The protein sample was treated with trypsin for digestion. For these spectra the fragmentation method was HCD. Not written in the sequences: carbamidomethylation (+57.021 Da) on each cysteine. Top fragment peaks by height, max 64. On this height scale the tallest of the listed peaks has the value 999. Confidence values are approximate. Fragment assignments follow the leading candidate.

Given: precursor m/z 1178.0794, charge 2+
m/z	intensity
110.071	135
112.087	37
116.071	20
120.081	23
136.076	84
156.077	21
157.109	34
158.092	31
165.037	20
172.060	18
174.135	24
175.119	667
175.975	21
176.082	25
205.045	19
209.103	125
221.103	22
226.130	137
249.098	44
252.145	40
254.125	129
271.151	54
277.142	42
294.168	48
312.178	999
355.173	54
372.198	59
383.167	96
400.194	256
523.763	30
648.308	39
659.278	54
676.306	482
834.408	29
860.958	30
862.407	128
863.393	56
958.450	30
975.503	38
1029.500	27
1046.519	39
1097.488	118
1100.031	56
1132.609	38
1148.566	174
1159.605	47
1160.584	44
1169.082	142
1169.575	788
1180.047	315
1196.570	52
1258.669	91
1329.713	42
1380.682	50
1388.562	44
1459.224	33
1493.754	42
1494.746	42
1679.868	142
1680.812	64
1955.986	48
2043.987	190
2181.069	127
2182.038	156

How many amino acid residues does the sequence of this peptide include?
19 residues long.

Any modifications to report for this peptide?
Nope.

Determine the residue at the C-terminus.
Arginine (R)

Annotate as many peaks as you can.
* 175.119 = y1 +R
* 312.178 = y2 +H
* 863.393 = y6
* 1097.488 = y8 +AY
* 1196.570 = y9 +V
* 1380.682 = y11 +AL
* 1493.754 = y12 +L
* 1679.868 = y14 +SV
* 1955.986 = y16 +FE
* 1100.031 = y18^2+ +NE
* 271.151 = b2 +RN
* 400.194 = b3 +E
* 676.306 = b5 +FE
* 862.407 = b7 +SV
* 975.503 = b8 +L
* 1046.519 = b9 +A
* 523.763 = b9^2+
* 1159.605 = b10 +L
* 1258.669 = b11 +V
* 1329.713 = b12 +A
* 2043.987 = b17
* 2181.069 = b18 +H
* 157.109 = y1-18
* 158.092 = y1-17
* 294.168 = y2-18
* 2182.038 = y18-17
* 254.125 = b2-17
* 383.167 = b3-17
* 659.278 = b5-17
* 958.450 = b8-17
* 1029.500 = b9-17
* 372.198 = a3
* 648.308 = a5
* 834.408 = a7
* 1169.082 = precursor-18^2+
* 1169.575 = precursor-17^2+
* 110.071 = Imm-H
* 112.087 = Imm-R-17
* 120.081 = Imm-F
* 136.076 = Imm-Y
* 1494.746 = y12 13C

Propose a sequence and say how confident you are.
RNEFESVLALVAYYQMEHR
Assignment confidence: 99%
Not ruled out: none